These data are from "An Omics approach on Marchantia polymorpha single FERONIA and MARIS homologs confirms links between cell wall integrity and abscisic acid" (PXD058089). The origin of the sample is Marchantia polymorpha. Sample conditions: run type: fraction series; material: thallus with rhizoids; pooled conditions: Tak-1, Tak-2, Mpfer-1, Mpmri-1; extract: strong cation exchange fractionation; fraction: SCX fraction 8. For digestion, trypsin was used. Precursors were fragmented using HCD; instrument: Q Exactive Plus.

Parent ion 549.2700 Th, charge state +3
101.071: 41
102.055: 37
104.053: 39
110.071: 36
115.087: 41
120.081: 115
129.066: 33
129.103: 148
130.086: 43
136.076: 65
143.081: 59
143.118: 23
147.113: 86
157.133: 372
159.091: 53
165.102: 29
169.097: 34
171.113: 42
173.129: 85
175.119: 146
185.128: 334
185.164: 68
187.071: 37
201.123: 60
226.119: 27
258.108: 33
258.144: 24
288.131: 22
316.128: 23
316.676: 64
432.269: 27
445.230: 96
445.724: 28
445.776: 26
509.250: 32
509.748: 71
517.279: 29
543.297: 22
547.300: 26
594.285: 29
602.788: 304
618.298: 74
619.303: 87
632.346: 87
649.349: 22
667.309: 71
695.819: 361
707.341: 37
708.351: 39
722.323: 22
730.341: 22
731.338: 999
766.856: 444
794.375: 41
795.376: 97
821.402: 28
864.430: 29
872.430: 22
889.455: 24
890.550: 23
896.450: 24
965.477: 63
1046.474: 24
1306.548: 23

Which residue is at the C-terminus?
Residue: arginine (R).

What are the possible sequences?
LAAGEWEAADAETRR - confident

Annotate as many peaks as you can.
- 175.119: y1
- 432.269: y3
- 632.346: y5
- 316.676: y5²⁺
- 889.455: y8
- 445.230: y8²⁺
- 509.748: y9²⁺
- 602.788: y10²⁺
- 667.309: y11²⁺
- 695.819: y12²⁺
- 731.338: y13²⁺
- 766.856: y14²⁺
- 185.128: b2
- 543.297: y4-H2O
- 730.341: y6-NH3
- 157.133: a2
- 101.071: int AG-CO
- 115.087: int AA-CO
- 129.066: int AG
- 143.081: int AA
- 187.071: int GE
- 258.108: int AGE
- 288.131: int EW-CO
- 316.128: int EW
- 102.055: imm E
- 159.091: imm W

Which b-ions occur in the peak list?
b2.

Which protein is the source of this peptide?
GUN4-like domain-containing protein (AXG93_3507s1200, A0A176VE75), residues 73 to 87; the same sequence is also encoded elsewhere (other genes: 1).